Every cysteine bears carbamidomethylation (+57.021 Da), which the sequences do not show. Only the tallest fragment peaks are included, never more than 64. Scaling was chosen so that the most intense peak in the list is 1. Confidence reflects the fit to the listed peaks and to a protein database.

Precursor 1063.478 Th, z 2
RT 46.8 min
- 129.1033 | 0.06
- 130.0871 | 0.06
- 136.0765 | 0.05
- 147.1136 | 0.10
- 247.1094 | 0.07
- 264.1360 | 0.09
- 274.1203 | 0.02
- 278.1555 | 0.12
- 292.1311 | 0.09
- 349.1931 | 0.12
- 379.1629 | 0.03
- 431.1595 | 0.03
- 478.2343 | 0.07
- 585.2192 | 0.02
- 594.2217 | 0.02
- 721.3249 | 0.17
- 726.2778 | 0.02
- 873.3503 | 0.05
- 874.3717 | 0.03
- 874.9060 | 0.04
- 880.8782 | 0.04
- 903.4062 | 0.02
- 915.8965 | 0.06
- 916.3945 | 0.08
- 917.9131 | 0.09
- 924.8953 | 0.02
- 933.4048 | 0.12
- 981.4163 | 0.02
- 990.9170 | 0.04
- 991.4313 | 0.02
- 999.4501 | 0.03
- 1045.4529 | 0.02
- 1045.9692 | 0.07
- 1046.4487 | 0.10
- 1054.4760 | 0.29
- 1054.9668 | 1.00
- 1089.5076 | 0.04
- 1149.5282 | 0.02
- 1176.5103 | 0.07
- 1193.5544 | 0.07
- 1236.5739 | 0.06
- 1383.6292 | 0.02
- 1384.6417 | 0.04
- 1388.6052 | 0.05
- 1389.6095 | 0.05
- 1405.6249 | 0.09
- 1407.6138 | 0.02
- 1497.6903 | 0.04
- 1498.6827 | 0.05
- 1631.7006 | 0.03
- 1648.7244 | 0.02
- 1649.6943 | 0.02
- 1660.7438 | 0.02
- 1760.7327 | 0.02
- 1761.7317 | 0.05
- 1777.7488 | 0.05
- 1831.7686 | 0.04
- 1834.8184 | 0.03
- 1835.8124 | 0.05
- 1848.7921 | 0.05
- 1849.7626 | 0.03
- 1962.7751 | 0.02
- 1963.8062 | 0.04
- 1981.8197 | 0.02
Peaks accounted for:
129.1033 y1-H2O
130.0871 y1-NH3
136.0765 Imm-Y
147.1136 y1
264.1360 a2
274.1203 b2-H2O
278.1555 y2
292.1311 b2
349.1931 y3
379.1629 b3
478.2343 y4
585.2192 int(PDNEE)
721.3249 y6
726.2778 b6-NH3
873.3503 b7-NH3
880.8782 b14-NH3²⁺
915.8965 b15-H2O²⁺
916.3945 b15-NH3²⁺
917.9131 y15²⁺
924.8953 b15²⁺
933.4048 y8
981.4163 b16-H2O²⁺
999.4501 y16²⁺
1054.4760 prec-H2O²⁺
1054.9668 prec-NH3²⁺
1089.5076 y9
1176.5103 b9-NH3
1193.5544 b9
1236.5739 y10
1388.6052 b11-NH3
1389.6095 b11-NH3 M+1
1405.6249 b11
1497.6903 y12
1498.6827 y12 M+1
1631.7006 b13-NH3
1648.7244 b13
1660.7438 y13
1760.7327 b14-NH3
1777.7488 b14
1831.7686 b15-NH3
1834.8184 y15
1835.8124 y15 M+1
1848.7921 b15
Best hit: QYSSYNFFRPDNEEAMK
Est. probability: 99%
Modifications: none | Calculated mass: 2124.9211 Da | Backbone bonds with an ion: 13 of 16 | Protein match: 6-phosphofructo-2-kinase/fructose-2,6-bisphosphatase 3 (PFKFB3, Q16875) | Taxon: Homo sapiens | Precursor neutral mass: 2124.941 Da

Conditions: The biological material was derived from Homo sapiens. Digested with trypsin. Peptide fragmentation: HCD.